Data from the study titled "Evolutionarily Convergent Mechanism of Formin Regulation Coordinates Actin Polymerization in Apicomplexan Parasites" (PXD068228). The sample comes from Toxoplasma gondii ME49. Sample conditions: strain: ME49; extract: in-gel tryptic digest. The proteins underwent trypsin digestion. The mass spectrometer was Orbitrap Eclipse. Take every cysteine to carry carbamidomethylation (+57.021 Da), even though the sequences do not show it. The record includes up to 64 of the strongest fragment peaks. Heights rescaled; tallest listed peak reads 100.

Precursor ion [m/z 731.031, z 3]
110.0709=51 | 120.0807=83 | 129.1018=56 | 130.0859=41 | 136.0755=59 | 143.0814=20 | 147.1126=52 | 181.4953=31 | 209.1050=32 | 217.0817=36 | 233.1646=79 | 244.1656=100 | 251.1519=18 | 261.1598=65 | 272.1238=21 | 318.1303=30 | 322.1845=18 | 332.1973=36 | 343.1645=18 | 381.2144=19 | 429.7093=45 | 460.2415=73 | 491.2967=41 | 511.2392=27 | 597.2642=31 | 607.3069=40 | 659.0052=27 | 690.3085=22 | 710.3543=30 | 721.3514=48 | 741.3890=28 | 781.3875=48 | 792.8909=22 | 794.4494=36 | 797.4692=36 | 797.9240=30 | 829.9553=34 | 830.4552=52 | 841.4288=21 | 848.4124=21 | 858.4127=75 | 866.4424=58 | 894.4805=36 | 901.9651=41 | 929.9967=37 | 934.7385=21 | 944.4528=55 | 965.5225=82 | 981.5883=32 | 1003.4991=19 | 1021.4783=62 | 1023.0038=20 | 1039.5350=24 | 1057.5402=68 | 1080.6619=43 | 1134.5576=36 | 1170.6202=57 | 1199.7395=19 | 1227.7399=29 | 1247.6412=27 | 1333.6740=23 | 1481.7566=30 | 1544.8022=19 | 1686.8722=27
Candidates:
1. TDTAAHLAYLLYHNFPSEK - 0.99
Molecular formula: C101H147N25O30 | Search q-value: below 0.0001 | Measured neutral mass: 2190.071 Da | Stretches of unproven order: T1-D2, A5-H6, P16-E18
Assigned peaks: imm. H (110.0709); imm. F (120.0807); y1-H2O (129.1018); y1-NH3 (130.0859); imm. Y (136.0755); AA internal (143.0814); y1 (147.1126); AH internal (209.1050); b2 (217.0817); HL internal (251.1519); b3 (318.1303); y7++ (429.7093); y4 (460.2415); y8++ (511.2392); b6 (597.2642); y5 (607.3069); y17+++ (659.0052); b7 (710.3543); y6 (721.3514); y12++ (741.3890); b8 (781.3875); b14++ (792.8909); y13++ (797.9240); y7 (858.4127); b15++ (866.4424); y15++ (901.9651); b9 (944.4528); y8 (1021.4783); b18++ (1023.0038); b10-H2O (1039.5350); b10 (1057.5402); y9 (1134.5576); b11 (1170.6202); y10 (1247.6412); b12 (1333.6740); y12 (1481.7566)